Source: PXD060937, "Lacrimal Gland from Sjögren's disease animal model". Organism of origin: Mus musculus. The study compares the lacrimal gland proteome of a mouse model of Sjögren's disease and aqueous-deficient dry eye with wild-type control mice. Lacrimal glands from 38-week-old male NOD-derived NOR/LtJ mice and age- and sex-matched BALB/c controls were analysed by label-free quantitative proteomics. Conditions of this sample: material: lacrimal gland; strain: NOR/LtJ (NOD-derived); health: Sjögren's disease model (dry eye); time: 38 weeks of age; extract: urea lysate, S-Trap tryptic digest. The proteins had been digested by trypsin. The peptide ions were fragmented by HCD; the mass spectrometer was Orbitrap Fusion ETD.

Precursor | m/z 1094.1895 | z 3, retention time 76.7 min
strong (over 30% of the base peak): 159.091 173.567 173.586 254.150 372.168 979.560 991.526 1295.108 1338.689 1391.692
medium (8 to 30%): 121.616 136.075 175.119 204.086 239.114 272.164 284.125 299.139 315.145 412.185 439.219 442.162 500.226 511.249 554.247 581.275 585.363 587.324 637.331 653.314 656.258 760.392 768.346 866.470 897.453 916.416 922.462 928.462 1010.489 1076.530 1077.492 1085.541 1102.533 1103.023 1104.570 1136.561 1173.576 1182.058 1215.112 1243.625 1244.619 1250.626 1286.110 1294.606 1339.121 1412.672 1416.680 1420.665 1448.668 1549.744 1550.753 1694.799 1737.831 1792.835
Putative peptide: GTLIGYSPEGTPLYHFMGDAFQ[Deamidated]HSSQSVPR 85%; else something else 15%
Calculated monoisotopic mass: 3279.5295 Da; Intensity explained: 28%; Backbone bonds with an ion: 13 of 29; Organism: Mus musculus; Neutral mass: 3279.547 Da; Order taken from the database: G1-L3, G5-S7, P8-E9, G10-T11, L13-Y14, F16-M17, G18-D19, A20-Q22, S24-P29
Fragment ions: 136.08 imm(Y); 175.12 y1; 254.15 b3-H2O; 272.16 b3; 284.13 PEG internal; 587.32 b6-H2O; 760.39 y7; 897.45 y8; 916.42 y16(2+); 1076.53 b11; 1103.02 y19(2+); 1173.58 b12; 1182.06 y21(2+); 1244.62 y11; 1286.11 y23-H2O(2+); 1295.11 y23(2+); 1339.12 b25-H2O(2+); 1416.68 y13; 1448.67 y26(2+); 1694.80 y15